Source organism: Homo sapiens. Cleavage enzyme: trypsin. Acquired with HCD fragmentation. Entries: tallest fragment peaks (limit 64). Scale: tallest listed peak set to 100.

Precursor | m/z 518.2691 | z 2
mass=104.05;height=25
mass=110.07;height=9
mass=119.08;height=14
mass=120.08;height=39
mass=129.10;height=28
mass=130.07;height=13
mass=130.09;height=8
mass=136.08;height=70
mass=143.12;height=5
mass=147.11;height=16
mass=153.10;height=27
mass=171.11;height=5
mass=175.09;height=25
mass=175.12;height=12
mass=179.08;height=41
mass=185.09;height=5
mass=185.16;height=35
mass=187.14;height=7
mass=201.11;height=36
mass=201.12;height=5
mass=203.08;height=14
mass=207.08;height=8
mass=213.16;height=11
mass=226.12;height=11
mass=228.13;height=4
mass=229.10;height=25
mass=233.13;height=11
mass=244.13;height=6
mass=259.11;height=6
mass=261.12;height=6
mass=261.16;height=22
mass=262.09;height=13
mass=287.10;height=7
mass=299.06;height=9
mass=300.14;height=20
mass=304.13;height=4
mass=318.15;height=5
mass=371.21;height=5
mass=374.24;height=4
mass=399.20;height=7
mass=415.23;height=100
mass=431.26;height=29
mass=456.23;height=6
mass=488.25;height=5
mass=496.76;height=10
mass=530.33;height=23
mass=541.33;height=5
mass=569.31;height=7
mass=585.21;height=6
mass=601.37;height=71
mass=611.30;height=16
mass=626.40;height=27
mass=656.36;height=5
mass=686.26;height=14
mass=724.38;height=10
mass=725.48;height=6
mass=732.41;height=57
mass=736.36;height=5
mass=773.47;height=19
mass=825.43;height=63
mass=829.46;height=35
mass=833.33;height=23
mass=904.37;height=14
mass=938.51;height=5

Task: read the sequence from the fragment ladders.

The precursor's neutral mass is 1034.524 Da, given m/z 518.2691 and charge 2+.

Reading from the C-terminal end, the y series starts at water plus a proton (19.018):
y1 147.11: +128.09 = K
y2 261.16: +114.05 = N
y3 374.24: +113.08 = L/I
y4 431.26: +57.02 = G
y5 530.33: +99.07 = V
y6 601.37: +71.04 = A
y7 732.41: +131.04 = M
y8 829.46: +97.05 = P
Subtract the last y ion from the whole peptide (MH+): 206.07 = Y with the terminal +43.01

b series | from N-terminus | start H+ (1.007):
b1 207.08: +206.07 = Y with the terminal +43.01
b2 304.13: +97.05 = P

Match: (carb)-YPMAVGLNK, calculated mass 1034.522 Da. The masses do not tell L from I, so that choice is not read from the ladders.

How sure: 99%
Assignments: 415.23: y8^2+, 601.37: y6, 136.08: immonium Y, 732.41: y7, 179.08: a1, 201.11: internal PM-CO, 829.46: y8, 431.26: y4, 129.10: y1-H2O, 104.05: immonium M, 229.10: internal PM, 175.09: internal MA-CO, 530.33: y5, 261.16: y2, 300.14: internal PMA, 147.11: y1, 203.08: internal MA, 130.09: y1-NH3, 207.08: b1, 399.20: internal PMAV, 569.31: internal PMAVGL, 244.13: y2-NH3, 456.23: internal PMAVG, 171.11: internal AV, 143.12: internal AV-CO, 374.24: y3, 228.13: internal LN, 304.13: b2